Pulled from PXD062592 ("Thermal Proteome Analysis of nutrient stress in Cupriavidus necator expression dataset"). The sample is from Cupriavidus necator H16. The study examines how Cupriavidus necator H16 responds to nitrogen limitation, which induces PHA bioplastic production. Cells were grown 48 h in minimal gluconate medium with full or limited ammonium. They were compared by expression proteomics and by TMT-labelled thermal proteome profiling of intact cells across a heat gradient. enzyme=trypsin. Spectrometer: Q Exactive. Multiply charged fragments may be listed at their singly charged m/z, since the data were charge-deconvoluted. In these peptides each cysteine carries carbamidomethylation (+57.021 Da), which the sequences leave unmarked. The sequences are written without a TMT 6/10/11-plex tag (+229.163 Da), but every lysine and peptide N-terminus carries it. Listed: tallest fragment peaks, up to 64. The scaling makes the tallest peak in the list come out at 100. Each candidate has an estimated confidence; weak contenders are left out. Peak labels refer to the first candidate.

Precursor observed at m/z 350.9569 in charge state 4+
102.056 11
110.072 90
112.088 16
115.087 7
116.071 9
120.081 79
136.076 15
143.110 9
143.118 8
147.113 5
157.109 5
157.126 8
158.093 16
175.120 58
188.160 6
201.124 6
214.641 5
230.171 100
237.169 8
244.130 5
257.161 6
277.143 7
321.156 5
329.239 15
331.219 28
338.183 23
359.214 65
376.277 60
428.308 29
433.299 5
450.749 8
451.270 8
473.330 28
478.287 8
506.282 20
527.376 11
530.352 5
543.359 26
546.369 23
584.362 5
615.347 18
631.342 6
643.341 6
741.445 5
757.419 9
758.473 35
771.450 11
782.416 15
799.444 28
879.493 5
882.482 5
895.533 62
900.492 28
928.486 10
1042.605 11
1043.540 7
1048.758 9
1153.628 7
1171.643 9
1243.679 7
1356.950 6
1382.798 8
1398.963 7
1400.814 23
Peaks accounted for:
y1	376.277
y2	473.330
y2^2	237.169
y4	758.473
y5	895.533
y6	1042.605
b1	359.214
b2	506.282
b3	643.341
b4	799.444
b5	928.486
y3-18	584.362
y4-17	741.445
b4-17	782.416
a1	331.219
a2	478.287
a3	615.347
a4	771.450
a5	900.492
p	1400.814
immonium E	102.056
immonium H	110.072
immonium R-17	112.088
immonium F	120.081
tag ion	230.171
First choice: EFHREPK
Probability: 99%
Elemental formula: C58[13C]8H103N15[15N]2O16
Matched intensity: 65%
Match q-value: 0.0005
Taxon: Cupriavidus necator
Residues the ladder does not order: none